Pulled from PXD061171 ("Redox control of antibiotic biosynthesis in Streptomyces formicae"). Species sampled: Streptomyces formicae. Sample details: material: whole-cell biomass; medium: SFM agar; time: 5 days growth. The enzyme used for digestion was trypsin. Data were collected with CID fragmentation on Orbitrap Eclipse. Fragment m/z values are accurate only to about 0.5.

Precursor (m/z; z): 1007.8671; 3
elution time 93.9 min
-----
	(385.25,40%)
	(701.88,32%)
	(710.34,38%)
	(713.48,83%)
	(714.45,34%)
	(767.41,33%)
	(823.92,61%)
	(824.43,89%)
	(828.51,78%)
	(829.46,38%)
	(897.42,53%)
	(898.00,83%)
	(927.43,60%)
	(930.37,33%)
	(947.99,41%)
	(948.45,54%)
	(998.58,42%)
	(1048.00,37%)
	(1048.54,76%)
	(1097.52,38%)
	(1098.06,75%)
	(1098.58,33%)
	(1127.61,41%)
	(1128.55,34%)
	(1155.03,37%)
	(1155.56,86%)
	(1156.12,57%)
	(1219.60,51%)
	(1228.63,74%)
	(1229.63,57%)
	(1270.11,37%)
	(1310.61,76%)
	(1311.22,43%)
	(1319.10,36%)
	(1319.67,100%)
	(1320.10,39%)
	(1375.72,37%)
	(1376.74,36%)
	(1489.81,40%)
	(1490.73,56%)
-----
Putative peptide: [+304.2071]-RGQDIESEVTLNFTEAVDGATVPLR
Confidence: 99%
Modified residues: a TMTpro tag on the N-terminus; Elemental formula: C124[13C]7H214N34[15N]2O45; Calculated mass: 3020.5739 Da; Share of listed intensity explained: 60%; Taxon: Streptomyces formicae; Order not fixed by the main ion series: R1-E8, V9-T10, G19-T21, P23-R25
Peak labels: y(3) at 385.25, b(10)++ at 710.34, y(7) at 713.48, y(7) isotope at 714.45, b(12)++ at 824.43, y(8) at 828.51, y(8) isotope at 829.46, b(13)++ at 897.42, y(9) at 927.43, b(14)++ at 948.45, y(10) at 998.58, b(16)++ at 1048.00, b(17)++ at 1098.06, y(11) at 1127.61, y(11) isotope at 1128.55, b(18)++ at 1155.56, b(8) at 1219.60, y(12) at 1228.63, y(12) isotope at 1229.63, b(21)++ at 1270.11, b(22)++ at 1319.10, y(13) at 1375.72, y(13) isotope at 1376.74, y(14) at 1489.81